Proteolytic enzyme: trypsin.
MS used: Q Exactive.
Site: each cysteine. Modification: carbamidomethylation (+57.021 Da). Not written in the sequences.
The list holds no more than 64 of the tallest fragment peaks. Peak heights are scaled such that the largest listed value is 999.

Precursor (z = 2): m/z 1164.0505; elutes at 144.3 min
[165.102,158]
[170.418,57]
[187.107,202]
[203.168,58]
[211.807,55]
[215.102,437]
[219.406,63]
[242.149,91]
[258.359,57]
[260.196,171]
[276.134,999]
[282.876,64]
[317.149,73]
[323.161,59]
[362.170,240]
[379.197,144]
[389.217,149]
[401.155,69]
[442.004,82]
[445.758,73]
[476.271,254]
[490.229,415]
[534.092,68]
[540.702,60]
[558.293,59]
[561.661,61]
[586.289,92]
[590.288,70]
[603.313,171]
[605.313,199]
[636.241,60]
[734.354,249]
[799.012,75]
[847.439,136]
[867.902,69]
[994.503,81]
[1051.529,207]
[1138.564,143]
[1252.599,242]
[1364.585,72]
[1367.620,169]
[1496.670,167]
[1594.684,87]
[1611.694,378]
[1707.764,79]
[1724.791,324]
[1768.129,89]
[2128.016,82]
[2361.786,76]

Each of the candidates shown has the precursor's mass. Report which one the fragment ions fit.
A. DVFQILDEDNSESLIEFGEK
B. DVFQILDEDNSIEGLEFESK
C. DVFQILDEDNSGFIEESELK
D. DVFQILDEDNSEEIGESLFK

C, that is, DVFQILDEDNSGFIEESELK. Ion types: b and y; matched: 11 for A, 11 for B, 17 for C and 11 for D.

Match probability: 99%
Annotation: a2 = 187.11, b2 = 215.10, int. QI = 242.15, y2 = 260.20, int. FQ = 276.13, b3 = 362.17, int. FQI = 389.22, y4 = 476.27, b4 = 490.23, b5-NH3 = 586.29, b5 = 603.31, y5 = 605.31, y6 = 734.35, y7 = 847.44, y8 = 994.50, y9 = 1051.53, y10 = 1138.56, y11 = 1252.60, y12 = 1367.62, y13 = 1496.67, y14-NH3 = 1594.68, y14 = 1611.69, y15-NH3 = 1707.76, y15 = 1724.79